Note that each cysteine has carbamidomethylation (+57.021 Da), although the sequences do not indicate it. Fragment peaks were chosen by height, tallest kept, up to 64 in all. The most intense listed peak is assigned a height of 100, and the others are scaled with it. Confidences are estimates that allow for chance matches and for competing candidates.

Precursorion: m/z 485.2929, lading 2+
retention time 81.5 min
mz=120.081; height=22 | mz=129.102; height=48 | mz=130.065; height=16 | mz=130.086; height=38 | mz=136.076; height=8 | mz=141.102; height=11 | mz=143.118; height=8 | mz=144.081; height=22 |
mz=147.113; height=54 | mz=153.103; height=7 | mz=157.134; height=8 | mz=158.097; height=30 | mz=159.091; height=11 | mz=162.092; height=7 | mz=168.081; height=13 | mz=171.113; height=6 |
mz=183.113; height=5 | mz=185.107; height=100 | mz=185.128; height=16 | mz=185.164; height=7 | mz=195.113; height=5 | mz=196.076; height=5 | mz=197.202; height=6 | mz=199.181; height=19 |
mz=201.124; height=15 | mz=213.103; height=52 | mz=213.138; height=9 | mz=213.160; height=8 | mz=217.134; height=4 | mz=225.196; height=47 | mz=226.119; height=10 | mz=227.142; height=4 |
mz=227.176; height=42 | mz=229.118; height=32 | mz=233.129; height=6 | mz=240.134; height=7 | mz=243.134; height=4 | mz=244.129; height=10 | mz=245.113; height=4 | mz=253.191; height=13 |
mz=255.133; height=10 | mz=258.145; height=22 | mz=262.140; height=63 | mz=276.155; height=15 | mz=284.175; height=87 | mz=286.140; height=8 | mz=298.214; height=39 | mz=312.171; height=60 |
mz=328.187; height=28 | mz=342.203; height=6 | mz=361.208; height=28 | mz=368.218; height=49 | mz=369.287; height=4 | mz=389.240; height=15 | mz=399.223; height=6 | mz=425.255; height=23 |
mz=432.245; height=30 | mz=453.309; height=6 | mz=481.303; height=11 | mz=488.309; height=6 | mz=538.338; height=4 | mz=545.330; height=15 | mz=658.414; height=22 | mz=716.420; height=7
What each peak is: y1-H2O at 129.102, y1-NH3 at 130.086, y1 at 147.113, immonium W at 159.091, y2-H2O at 244.129, y2-NH3 at 245.113, y2 at 262.140, a2 at 284.175, internal AVD at 286.140, internal LLA at 298.214, b2 at 312.171, y3 at 361.208, internal LAVD at 399.223, b3 at 425.255, y4 at 432.245, b4 at 538.338, y5 at 545.330, y6 at 658.414
Peptide: [Delta:H(2)C(2)]-VWLLAVDK
ID confidence: 90%
Mods: an acetaldehyde adduct on the N-terminus | Calculated monoisotopic mass: 968.5695 Da | Precursor mass error: +1.8 ppm | Bond coverage: 6 of 7 | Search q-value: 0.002

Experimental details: Enzyme: trypsin. The instrument was Q Exactive, and the fragmentation method was HCD.